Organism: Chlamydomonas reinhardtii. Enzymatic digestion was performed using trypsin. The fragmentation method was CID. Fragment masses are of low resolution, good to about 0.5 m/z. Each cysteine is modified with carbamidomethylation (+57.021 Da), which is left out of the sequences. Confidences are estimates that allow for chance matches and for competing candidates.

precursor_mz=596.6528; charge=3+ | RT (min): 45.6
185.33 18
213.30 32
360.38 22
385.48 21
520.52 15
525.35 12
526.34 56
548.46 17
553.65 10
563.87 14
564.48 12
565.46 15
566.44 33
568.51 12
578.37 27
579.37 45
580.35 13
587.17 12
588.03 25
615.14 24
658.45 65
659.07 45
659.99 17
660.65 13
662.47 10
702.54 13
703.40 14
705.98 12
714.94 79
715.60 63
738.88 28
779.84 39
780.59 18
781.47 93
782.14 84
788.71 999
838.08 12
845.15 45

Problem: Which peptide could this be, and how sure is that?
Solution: VLFISVHQDSNYPLR (high)

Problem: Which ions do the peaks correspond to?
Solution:
ion	m/z
y3	385.48
y10 2+	615.14
y11 2+	658.45
y12 2+	714.94
y13 2+	788.71
y14 2+	845.15
b2	213.30
b3	360.38

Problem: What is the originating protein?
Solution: Histone deacetylase domain-containing protein (CHLRE_02g116950v5, A8I2K8), residues 199 to 213.